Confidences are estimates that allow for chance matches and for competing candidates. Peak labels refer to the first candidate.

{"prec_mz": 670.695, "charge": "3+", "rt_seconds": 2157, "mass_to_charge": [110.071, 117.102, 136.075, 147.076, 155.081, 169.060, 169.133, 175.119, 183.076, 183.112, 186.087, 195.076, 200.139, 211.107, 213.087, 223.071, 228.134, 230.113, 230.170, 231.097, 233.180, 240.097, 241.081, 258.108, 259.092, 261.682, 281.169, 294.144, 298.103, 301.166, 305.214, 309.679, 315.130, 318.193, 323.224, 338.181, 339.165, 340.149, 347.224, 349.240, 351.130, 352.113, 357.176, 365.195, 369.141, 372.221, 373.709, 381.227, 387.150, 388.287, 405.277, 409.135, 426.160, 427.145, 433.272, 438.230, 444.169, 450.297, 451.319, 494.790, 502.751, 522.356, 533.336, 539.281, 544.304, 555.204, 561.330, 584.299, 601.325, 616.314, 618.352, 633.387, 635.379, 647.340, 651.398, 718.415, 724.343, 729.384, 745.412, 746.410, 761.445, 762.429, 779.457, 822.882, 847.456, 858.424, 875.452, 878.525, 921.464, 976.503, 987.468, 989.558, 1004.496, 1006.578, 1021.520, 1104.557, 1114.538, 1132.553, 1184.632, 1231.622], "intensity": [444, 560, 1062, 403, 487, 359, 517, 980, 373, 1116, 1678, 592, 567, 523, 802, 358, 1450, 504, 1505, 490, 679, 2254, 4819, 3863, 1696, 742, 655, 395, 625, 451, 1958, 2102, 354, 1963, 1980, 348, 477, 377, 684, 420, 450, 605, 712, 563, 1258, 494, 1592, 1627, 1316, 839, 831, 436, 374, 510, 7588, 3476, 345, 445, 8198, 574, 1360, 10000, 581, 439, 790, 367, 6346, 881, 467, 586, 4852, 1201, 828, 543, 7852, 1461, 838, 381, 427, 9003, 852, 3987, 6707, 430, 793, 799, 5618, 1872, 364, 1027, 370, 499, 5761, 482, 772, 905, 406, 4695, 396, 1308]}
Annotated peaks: {"451.319": "y1 +K[TMTpro]", "522.356": "y2 +A", "261.682": "y2^2", "651.398": "y3 +E", "779.457": "y4 +Q", "878.525": "y5 +V", "1006.578": "y6 +Q", "433.272": "b1 +[TMTpro]-Q", "561.330": "b2 +Q", "618.352": "b3 +G", "746.410": "b4 +Q", "875.452": "b5 +E", "1004.496": "b6 +E", "1132.553": "b7 +Q", "1231.622": "b8 +V", "633.387": "y3-H2O", "761.445": "y4-H2O", "762.429": "y4-NH3", "381.227": "y4-H2O^2", "989.558": "y6-NH3", "494.790": "y6-H2O^2", "544.304": "b2-NH3", "601.325": "b3-NH3", "729.384": "b4-NH3", "858.424": "b5-NH3", "987.468": "b6-NH3", "1114.538": "b7-H2O", "405.277": "a1", "533.336": "a2", "718.415": "a4", "847.456": "a5", "976.503": "a6", "1104.557": "a7", "186.087": "int. QG", "200.139": "int. QV-CO", "228.134": "int. QV", "230.113": "int. QE-CO", "231.097": "int. EE-CO", "240.097": "int. QE-H2O", "241.081": "int. EE-H2O", "258.108": "int. QE", "259.092": "int. EE", "315.130": "int. GQE", "339.165": "int. EQV-H2O", "357.176": "int. EQV", "369.141": "int. QEE-H2O", "387.150": "int. QEE", "444.169": "int. GQEE", "305.214": "intact tag"}
Hits:
1. [TMTpro]-QQGQEEQVQEAK[TMTpro] (prob. 99%)
Modifications: a TMTpro tag on the N-terminus and a TMTpro tag on K12
Elemental formula: C72[13C]14H142N20[15N]4O30
Source protein: Ankyrin-1 (ANK1, P16157)
Measured neutral mass: 2009.063 Da

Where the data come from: Species of origin: Homo sapiens. The protease used was trypsin. Instrument: Orbitrap Exploris 480 (fragmentation by HCD).